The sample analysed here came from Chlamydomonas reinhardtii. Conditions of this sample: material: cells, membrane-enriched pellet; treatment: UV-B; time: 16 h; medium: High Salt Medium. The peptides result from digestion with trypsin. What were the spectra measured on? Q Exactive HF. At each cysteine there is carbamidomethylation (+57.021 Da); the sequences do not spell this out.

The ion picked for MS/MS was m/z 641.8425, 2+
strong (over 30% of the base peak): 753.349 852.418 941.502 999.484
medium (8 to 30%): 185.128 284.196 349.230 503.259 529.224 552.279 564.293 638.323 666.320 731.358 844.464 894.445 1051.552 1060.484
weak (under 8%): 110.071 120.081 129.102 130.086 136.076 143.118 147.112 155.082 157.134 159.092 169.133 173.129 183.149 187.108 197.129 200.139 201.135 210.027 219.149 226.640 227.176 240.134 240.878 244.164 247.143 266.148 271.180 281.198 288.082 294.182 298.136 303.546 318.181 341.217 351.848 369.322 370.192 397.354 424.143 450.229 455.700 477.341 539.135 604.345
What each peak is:
147.112	y1
294.182	y2
552.279	y5
666.320	y7
753.349	y8
852.418	y9
999.484	y10
185.128	b2
284.196	b3
129.102	y1-H2O
130.086	y1-NH3
157.134	a2
187.108	int VS
219.149	int VF-CO
247.143	int VF
318.181	int AVF
120.081	Imm-F
Candidate: LAVFVSGGGSNFK
Probability: 0.99
Chemical formula: C59H91N15O17 | Calculated mass: 1281.6717 Da | Precursor mass error: -1.0 ppm | Matched intensity: 46% | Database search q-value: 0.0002 | Protein match: phosphoribosylglycinamide formyltransferase 1 (CHLRE_12g550700v5, A0A2K3D664) | Taxon: Chlamydomonas reinhardtii | Measured neutral mass: 1281.670 Da | Order not shown by the fragments: L1-A2, G9-N11